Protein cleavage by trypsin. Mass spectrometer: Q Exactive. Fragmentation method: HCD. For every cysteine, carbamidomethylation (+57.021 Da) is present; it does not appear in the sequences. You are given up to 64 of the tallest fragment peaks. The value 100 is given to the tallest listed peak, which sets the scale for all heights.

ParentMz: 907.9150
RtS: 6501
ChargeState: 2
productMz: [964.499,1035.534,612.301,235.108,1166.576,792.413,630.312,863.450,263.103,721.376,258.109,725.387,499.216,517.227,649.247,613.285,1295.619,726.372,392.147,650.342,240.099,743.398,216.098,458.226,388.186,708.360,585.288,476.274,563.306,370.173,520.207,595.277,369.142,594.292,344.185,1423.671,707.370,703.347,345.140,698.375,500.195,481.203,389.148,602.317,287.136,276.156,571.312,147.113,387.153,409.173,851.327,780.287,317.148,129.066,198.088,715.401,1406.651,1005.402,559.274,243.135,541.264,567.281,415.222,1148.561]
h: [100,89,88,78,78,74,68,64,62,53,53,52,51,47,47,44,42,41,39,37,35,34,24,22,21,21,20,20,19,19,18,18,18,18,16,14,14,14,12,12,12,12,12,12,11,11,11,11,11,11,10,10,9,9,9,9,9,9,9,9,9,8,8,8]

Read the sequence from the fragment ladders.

The precursor at m/z 907.9150 with charge 2+ has a neutral mass of 1813.815 Da.

y series, read from the C-terminus, starting from water plus a proton (19.018):
y1 147.113: +128.095 = K
y2 276.156: +129.043 = E
y4 476.274: +200.118 = a mass that would fit L/I + S, or T + V
y5 563.306: +87.032 = S
y6 650.342: +87.036 = S
y7 721.376: +71.034 = A
y8 792.413: +71.037 = A
y9 863.450: +71.037 = A
y10 964.499: +101.049 = T
y11 1035.534: +71.035 = A
y12 1166.576: +131.042 = M
y13 1295.619: +129.043 = E
y14 1423.671: +128.052 = Q
MH+ exceeds the last y ion by 391.15, corresponding to residues not identified by this step

b ladder from the N-terminus, baseline proton = 1.007:
b2 263.103: +262.096 = a mass that would fit D + F, or M + M
b3 392.147: +129.044 = E
b4 520.207: +128.060 = Q
b5 649.247: +129.040 = E
b6 780.287: +131.040 = M
b7 851.327: +71.040 = A

Result: (262.096 Da)EQEMATAAASS(200.118 Da)EK, incomplete where a mass is shown.

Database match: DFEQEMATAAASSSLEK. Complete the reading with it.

262.096: DF, 262.095 by calculation
200.118: SL, 200.116 by calculation
The peptide's calculated mass is 1813.804 Da.

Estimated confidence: confident, 99%
Identified fragments: 147.11 is y1+, 276.16 is y2+, 476.27 is y4+, 563.31 is y5+, 650.34 is y6+, 721.38 is y7+, 792.41 is y8+, 863.45 is y9+, 964.50 is y10+, 1035.53 is y11+, 1166.58 is y12+, 1295.62 is y13+, 1423.67 is y14+, 263.10 is b2+, 392.15 is b3+, 520.21 is b4+, 649.25 is b5+, 780.29 is b6+, 851.33 is b7+, 1148.56 is y12-H2O+, 1406.65 is y14-NH3+, 1005.40 is b9-H2O+, 235.11 is a2+, 240.10 is EQ-H2O internal, 243.14 is LE internal, 258.11 is EQ internal, 317.15 is AASS internal, 369.14 is EQE-H2O internal, 387.15 is EQE internal, 389.15 is QEM internal